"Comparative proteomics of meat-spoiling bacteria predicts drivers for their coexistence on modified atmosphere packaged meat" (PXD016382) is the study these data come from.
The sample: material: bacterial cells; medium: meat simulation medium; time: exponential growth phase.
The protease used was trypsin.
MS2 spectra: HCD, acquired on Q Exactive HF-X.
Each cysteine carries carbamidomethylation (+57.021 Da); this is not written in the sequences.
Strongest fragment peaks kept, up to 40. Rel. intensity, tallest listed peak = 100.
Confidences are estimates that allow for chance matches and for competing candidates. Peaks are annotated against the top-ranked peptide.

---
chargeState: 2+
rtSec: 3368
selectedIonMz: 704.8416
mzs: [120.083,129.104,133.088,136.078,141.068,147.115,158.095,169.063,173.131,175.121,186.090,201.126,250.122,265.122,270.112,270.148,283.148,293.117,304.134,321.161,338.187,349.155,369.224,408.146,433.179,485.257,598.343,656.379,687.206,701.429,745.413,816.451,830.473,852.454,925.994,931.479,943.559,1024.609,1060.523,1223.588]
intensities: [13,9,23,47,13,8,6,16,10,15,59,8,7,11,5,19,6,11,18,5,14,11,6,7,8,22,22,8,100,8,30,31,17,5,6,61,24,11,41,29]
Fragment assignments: 120.083 [imm. F], 136.078 [imm. Y], 158.095 [a2], 169.063 [b2-17], 175.121 [y1], 186.090 [b2], 265.122 [int(YE-28)], 293.117 [int(YE)], 321.161 [a3], 338.187 [y2], 349.155 [b3], 408.146 [int(YED)], 485.257 [y3], 598.343 [y4], 745.413 [y5], 816.451 [y6], 931.479 [y7], 1060.523 [y8], 1223.588 [y9]
Rank 1: ANYEDAFLFYR (99%)
Elemental formula: C67H89N15O19
Share of listed intensity explained: 59%
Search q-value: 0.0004
Protein: DNA mismatch repair protein MutS (mutS, A0AAW9K4J7)
Precursor neutral mass: 1407.669 Da
Residues the ladder does not order: A1-N2